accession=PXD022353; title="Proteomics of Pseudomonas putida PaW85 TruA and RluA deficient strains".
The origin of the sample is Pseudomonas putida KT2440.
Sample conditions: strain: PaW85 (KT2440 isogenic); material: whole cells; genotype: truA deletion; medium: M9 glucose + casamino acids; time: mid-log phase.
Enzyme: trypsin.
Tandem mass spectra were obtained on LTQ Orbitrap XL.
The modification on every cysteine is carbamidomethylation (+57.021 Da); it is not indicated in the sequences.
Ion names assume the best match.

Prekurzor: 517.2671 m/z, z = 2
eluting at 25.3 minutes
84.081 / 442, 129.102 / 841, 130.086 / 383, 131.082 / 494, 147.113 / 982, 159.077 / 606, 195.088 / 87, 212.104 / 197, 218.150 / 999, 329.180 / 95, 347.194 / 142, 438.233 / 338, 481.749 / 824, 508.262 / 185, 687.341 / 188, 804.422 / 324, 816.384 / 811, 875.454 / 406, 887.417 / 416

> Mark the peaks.
218.150 y_2
147.113 y_1
129.102 y_1-H2O
481.749 y_9++
816.384 b_8
159.077 b_2
131.082 a_2
84.081 Imm-K-NH3
887.417 b_9
875.454 y_8
130.086 y_1-NH3
438.233 y_8++
804.422 y_7
212.104 b_3-H2O
687.341 b_7
508.262 p-H2O++
347.194 y_3
329.180 y_3-H2O

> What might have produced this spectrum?
1. ASASVRDEAK [high]

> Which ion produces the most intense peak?
The peak at m/z 218.150 is assigned to y_2, which represents the last 2 residues (AK), charge 1+.

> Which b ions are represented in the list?
b2, b7, b8 and b9.

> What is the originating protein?
Uncharacterized protein (PP_5641, A0A140FWJ4), residues 150 to 159.